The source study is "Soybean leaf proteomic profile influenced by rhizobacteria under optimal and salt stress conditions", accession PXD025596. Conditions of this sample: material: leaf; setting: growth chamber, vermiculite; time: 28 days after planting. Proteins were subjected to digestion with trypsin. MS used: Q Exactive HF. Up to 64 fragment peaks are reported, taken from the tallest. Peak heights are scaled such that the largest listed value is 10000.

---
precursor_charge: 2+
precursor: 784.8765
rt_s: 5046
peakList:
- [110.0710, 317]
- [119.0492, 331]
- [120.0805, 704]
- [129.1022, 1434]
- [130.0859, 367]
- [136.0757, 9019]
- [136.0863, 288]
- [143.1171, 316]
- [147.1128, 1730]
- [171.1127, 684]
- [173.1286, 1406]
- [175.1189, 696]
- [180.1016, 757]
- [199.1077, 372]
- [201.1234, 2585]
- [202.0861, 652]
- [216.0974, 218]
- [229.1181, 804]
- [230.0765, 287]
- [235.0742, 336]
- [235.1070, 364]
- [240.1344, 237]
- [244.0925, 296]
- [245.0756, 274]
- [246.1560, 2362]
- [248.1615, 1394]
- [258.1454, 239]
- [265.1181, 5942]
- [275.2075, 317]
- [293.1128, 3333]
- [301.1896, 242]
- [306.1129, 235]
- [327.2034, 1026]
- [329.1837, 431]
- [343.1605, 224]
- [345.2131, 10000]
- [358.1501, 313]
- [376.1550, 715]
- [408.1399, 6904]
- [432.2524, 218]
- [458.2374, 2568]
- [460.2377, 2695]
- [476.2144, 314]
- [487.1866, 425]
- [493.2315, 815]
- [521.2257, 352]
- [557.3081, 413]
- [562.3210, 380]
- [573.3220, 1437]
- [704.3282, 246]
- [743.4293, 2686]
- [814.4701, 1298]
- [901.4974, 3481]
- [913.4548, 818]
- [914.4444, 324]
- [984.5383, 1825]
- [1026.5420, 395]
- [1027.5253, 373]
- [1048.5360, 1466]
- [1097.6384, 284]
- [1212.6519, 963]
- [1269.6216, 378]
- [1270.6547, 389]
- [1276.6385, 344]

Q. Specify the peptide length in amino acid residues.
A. Number of residues: 14.

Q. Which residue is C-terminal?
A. Lysine, i.e. K.

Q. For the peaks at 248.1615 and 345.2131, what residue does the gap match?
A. Gap: 97.0516 | Match: proline (P) | Residue mass: 97.0528

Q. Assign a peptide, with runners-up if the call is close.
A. YEDLM(+15.99)SAGIIDPTK - confident

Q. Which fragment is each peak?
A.
  147.1128 y1+
  248.1615 y2+
  345.2131 y3+
  460.2377 y4+
  573.3220 y5+
  743.4293 y7+
  814.4701 y8+
  901.4974 y9+
  1048.5360 y10+
  1276.6385 y12+
  293.1128 b2+
  408.1399 b3+
  521.2257 b4+
  129.1022 y1-H2O+
  130.0859 y1-NH3+
  327.2034 y3-H2O+
  984.5383 y10-CH4SO+
  1212.6519 y12-CH4SO+
  265.1181 a2+
  493.2315 a4+
  143.1171 GI-CO internal
  171.1127 GI internal
  199.1077 PT internal
  201.1234 DL-CO internal
  216.0974 SAG internal
  229.1181 DL internal
  235.0742 M(+15.99)S internal
  245.0756 ED internal
  306.1129 M(+15.99)SA internal
  329.1837 SAGI internal
  376.1550 DLM(+15.99) internal
  136.0757 immonium Y

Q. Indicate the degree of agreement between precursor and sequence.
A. The calculated m/z is 784.8793, so the error is -3.5 ppm.